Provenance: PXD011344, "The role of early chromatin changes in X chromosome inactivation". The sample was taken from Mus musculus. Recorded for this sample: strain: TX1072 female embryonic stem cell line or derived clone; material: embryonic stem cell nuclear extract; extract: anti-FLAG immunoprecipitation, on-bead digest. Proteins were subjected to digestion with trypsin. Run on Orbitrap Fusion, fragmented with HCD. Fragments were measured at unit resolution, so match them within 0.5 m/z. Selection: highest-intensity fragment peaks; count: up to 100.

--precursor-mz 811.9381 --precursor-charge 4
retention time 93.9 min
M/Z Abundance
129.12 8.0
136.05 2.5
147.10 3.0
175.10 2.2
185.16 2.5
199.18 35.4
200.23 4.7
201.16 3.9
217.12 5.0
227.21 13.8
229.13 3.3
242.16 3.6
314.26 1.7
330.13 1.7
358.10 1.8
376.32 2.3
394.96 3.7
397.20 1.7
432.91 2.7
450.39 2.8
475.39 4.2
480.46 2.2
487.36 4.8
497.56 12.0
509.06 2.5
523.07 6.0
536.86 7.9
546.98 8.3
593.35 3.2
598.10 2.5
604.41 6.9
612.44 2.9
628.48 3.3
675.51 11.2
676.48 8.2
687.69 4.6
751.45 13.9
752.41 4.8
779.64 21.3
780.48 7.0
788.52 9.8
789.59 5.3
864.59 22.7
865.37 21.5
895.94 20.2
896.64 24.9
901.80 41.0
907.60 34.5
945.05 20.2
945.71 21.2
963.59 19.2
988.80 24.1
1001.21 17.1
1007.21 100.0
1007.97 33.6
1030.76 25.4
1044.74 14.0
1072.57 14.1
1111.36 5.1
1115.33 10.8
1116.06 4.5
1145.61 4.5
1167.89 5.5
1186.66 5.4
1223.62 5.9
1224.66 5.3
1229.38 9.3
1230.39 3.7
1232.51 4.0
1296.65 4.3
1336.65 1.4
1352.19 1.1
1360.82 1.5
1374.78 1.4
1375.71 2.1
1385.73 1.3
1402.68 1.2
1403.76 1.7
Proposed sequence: LIMSERDQVISELDKLQTEVELAESKLK
Conf.: 99%
Other contenders: none in contention
Elemental formula: C140H242N36O49S; Precursor mass error: -1.2 ppm; Intensity explained: 41%; Bond coverage: 14 of 27; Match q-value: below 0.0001; Source protein: Disks large homolog 5 (Dlg5, E9Q9R9); Protein positions: 434-461; Species: Mus musculus
Peak assignments:
ion	m/z
y1	147.10
y4	475.39
y5	604.41
y6	675.51
y7	788.52
y7++	394.96
y9++	509.06
y10	1145.61
y12	1374.78
y18++	1030.76
y25+++	963.59
y26+++	1007.21
y27+++	1044.74
b2	227.21
b8++	487.36
b9	1072.57
b9++	536.86
b10++	593.35
b19++	1115.33
b21++	1229.38
y1-H2O	129.12
y2-H2O	242.16
a2	199.18
y7 13C	789.59